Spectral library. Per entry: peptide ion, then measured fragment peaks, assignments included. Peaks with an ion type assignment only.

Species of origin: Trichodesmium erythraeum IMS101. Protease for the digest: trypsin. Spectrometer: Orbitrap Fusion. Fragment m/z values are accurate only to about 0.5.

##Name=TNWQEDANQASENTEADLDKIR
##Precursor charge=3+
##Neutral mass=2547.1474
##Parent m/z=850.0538
159.1/79.3 imm W
175.1/44.8 y(1)
216.1/88.1 b(2)
402.1/45.3 b(3)
416.2/52.1 y(3)
429.2/38.1 y(11)-H2O+++
531.1/45.9 y(4)
644.4/78.7 y(5)
744.7/43.3 b(13)++
759.3/68.0 y(6)
778.4/72.8 y(20)+++
830.4/57.9 y(7)
845.4/42.8 b(7)
959.4/36.8 y(8) or b(8)
1060.5/68.7 y(9)
1158.4/39.8 b(10)
1174.5/65.4 y(10)
1175.6/48.5 y(10) 13C
1303.6/100.0 y(11)
1304.6/61.3 y(11) 13C
1390.6/56.9 y(12)
1391.6/37.3 y(12) 13C
1461.6/43.8 y(13)
//
Probability: 0.99